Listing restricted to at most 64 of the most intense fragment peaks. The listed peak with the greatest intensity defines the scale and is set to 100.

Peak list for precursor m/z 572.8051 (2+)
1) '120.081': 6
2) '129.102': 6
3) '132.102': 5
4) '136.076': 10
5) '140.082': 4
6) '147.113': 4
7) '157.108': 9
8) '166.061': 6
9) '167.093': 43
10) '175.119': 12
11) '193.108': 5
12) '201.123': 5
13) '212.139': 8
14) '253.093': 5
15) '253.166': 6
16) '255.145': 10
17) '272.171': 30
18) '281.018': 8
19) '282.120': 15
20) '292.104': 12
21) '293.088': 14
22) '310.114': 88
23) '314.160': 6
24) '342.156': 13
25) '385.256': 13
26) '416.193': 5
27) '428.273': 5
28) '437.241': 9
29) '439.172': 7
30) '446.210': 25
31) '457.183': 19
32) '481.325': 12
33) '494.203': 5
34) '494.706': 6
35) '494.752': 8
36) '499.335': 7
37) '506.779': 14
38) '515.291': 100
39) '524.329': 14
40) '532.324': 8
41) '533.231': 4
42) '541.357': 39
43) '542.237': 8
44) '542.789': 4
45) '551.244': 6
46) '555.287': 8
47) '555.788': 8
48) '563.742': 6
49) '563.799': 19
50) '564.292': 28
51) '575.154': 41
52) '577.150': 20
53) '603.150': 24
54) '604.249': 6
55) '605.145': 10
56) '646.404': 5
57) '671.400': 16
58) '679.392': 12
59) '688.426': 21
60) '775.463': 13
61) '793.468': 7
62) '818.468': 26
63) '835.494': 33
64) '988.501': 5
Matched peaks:
175.12	y1 +R
272.17	y2 +P
428.27	y3 +R
541.36	y4 +I
688.43	y5 +F
835.49	y6 +F
515.29	y7^2+ +H[+57.0215]
310.11	b2 +DH[+57.0215]
457.18	b3 +F
604.25	b4 +F
157.11	y1-H2O
255.15	y2-NH3
524.33	y4-NH3
671.40	y5-NH3
818.47	y6-NH3
506.78	y7-NH3^2+
292.10	b2-H2O
439.17	b3-H2O
282.12	a2
563.80	precursor-H2O^2+
564.29	precursor-NH3^2+
314.16	internal-H[+57.0215]F-CO
342.16	internal-H[+57.0215]F
120.08	immonium F
Likeliest peptide: DH[+57.0215]FFIRPR
Est. probability: 75%

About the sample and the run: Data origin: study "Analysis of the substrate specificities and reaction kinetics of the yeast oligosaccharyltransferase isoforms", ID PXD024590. The sample was prepared from Saccharomyces cerevisiae. Sample details: strain: BY4742 derivative; material: purified oligosaccharyltransferase complex; genotype: OST3 complex only (ost6 deletion, OST3 overexpression, OST4-1D4 tag); extract: tryptic peptides, EndoH deglycosylated. The digestion used trypsin. Instrument used: Q Exactive. Fragmentation used: HCD.